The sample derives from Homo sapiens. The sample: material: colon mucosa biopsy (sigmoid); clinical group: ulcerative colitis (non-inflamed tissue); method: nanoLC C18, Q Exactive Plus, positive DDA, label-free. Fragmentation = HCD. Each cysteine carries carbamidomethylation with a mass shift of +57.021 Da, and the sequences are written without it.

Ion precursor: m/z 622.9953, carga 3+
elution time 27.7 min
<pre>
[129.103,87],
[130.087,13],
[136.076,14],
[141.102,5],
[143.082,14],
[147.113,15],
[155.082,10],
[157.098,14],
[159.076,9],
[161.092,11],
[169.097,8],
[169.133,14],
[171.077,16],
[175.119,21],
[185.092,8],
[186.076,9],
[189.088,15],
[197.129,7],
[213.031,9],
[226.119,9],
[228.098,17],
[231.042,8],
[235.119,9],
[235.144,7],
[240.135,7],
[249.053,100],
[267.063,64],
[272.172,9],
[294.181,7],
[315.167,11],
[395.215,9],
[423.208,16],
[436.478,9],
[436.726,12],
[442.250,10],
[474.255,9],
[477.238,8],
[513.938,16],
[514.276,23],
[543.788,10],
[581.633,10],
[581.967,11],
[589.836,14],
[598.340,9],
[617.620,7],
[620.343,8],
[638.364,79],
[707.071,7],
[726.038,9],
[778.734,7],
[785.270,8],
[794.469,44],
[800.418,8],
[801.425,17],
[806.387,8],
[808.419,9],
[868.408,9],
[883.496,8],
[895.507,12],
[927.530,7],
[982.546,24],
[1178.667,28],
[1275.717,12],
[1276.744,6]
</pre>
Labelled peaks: y1 +R (175.119); y5 (598.340); y7 +PV (794.469); y8 +T (895.507); y9 +S (982.546); y11 +PV (1178.667); y11++ (589.836); y12 +P (1275.717); y12++ (638.364); b2 +ST (189.088); b2-H2O (171.077); b3-H2O (228.098); a2 (161.092); internal PPV (294.181)
Top hit: STGSTASPPVSTPVTGHKR
P(correct): 0.90
Lower-ranked matches: n/a
Elemental formula: C78H131N25O28
Calculated mass: 1865.9595 Da
Intensity explained: 30%
Bonds covered: 8 of 18
Neutral mass: 1865.964 Da
Residues the ladder does not order: S1-T2, G3-S7, P9-V10, P13-V14, T15-K18